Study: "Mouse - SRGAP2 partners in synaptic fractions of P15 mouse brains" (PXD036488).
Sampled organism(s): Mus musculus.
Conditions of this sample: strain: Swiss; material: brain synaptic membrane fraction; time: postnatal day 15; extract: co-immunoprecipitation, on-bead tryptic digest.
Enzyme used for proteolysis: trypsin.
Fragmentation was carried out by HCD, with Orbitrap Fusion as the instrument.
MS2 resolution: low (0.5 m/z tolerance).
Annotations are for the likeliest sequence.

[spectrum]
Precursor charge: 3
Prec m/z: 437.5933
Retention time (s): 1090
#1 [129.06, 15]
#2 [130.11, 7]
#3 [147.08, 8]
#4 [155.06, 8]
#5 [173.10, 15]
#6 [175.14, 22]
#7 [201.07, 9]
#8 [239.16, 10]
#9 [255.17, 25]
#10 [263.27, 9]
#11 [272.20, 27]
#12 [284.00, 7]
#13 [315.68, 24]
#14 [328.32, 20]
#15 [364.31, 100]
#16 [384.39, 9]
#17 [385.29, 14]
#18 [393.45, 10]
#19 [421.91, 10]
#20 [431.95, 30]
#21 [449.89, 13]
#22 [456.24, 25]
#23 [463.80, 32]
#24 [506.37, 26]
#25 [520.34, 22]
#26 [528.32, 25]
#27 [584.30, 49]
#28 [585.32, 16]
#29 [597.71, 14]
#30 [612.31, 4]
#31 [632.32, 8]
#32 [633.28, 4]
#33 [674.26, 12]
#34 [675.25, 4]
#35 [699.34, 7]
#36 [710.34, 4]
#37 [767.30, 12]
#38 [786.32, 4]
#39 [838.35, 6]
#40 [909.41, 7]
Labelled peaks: y(1) +R at 175.14, y(2) +P at 272.20, y(3) +I at 385.29, y(4) +A at 456.24, y(6) +GA at 584.30, y(7) +D at 699.34, y(8) +S at 786.32, y(10)++ +LR at 528.32, b(2)++ +VR at 129.06, b(4)++ +LR at 263.27, b(5) +S at 612.31, b(6)++ +D at 364.31, b(9)++ +GAA at 463.80, b(10)++ +I at 520.34, y(2)-NH3 at 255.17, b(2)-NH3 at 239.16, b(6)-NH3 at 710.34, p-H2O+++ at 431.95, y(6) M+1 at 585.32
Call: VRLRSDGAAIPR - 0.99
Formula: C55H99N21O16
Monoisotopic mass: 1309.7579 Da
Share of listed intensity explained: 65%
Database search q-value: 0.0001
Measured neutral mass: 1309.758 Da